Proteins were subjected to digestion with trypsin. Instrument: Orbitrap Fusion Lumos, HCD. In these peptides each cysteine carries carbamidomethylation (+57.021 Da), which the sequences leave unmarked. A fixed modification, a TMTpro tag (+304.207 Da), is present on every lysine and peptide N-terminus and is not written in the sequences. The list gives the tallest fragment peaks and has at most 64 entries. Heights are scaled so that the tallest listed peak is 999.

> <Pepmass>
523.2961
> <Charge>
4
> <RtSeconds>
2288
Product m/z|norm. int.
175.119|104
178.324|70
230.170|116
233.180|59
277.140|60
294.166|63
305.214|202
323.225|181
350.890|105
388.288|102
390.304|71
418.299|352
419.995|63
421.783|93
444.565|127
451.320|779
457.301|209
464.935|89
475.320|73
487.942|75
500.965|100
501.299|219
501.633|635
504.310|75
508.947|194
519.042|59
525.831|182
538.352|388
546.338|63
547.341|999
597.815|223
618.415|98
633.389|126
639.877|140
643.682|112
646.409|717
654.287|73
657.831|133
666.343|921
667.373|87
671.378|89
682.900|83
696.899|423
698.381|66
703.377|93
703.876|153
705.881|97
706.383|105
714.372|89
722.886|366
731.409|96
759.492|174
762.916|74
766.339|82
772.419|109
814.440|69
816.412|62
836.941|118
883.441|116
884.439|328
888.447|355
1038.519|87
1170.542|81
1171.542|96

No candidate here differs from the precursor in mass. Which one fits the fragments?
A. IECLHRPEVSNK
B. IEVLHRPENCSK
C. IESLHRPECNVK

B: IEVLHRPENCSK. b and y ions matched in the spectrum: 5 for A, 17 for B and 5 for C.

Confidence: 99%
Peak identities:
b2: 547.34
y8 2+: 666.34
y1: 451.32
b3: 646.41
b9 2+: 696.90
y2: 538.35
y9 2+: 722.89
b1: 418.30
y7 2+: 597.82
whole tag: 305.21
b4: 759.49
b8 2+: 639.88
y8-NH3 2+: 657.83
y8 3+: 444.57
y11 2+: 836.94
y10 2+: 772.42
a3: 618.42
y9-NH3 2+: 714.37
b9 3+: 464.94
y6: 1038.52
a1: 390.30
y3: 698.38
internal HR: 294.17
precursor-NH3 4+: 519.04